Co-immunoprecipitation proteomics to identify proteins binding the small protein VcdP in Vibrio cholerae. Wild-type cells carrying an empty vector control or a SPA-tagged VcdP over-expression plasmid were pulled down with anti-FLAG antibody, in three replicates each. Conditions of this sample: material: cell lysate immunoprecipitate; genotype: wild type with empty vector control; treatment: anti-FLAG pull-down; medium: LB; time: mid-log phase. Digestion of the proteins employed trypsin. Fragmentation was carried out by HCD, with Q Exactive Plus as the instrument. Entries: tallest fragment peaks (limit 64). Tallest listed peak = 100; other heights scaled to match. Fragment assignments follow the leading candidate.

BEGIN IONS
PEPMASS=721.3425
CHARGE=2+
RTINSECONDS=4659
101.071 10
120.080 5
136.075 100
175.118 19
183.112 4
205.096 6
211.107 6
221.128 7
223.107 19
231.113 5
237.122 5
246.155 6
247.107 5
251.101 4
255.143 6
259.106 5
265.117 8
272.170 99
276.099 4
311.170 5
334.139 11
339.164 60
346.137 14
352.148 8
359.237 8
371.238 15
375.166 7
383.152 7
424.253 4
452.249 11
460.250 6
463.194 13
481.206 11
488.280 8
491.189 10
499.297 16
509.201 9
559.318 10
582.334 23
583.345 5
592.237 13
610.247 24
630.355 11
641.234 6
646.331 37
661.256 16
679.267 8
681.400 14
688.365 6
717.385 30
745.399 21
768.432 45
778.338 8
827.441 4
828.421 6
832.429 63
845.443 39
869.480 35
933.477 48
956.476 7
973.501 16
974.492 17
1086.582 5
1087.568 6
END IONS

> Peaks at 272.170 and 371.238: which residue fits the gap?
The distance between the peaks is 99.068, which fits the residue mass of valine (V), 99.068.

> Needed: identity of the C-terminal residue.
It is arginine (R).

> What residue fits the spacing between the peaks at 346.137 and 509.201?
It works out to 163.064, which fits tyrosine (Y) (residue mass 163.063).

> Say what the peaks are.
175.118: y1 +R, 272.170: y2 +P, 371.238: y3 +V, 499.297: y4 +Q, 646.331: y5 +M[+15.9949], 745.399: y6 +V, 832.429: y7 +S, 933.477: y8 +T, 259.106: b2 +[-17.0265]-QF, 346.137: b3 +S, 509.201: b4 +Y, 610.247: b5 +T, 255.143: y2-NH3, 582.334: y5-CH4SO, 681.400: y6-CH4SO, 768.432: y7-CH4SO, 869.480: y8-CH4SO, 491.189: b4-H2O, 592.237: b5-H2O, 679.267: b6-H2O, 778.338: b7-H2O, 231.113: a2, 481.206: a4, 223.107: SY-CO internal, 237.122: YT-CO internal, 247.107: YT-H2O internal, 251.101: SY internal, 265.117: YT internal, 276.099: M[+15.9949]Q internal, 334.139: SVM[+15.9949] internal, 352.148: SYT internal, 375.166: VM[+15.9949]Q internal, 101.071: immonium Q, 120.080: immonium F, 136.075: immonium Y

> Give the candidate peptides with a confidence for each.
* [-17.0265]-QFSYTSVM[+15.9949]QVPR [firm, 99%]

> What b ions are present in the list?
b2, b3, b4 and b5.

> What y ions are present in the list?
y1, y2, y3, y4, y5, y6, y7 and y8.

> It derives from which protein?
Large ribosomal subunit protein uL5 (rplE, Q9KNZ6), residues 19 to 30.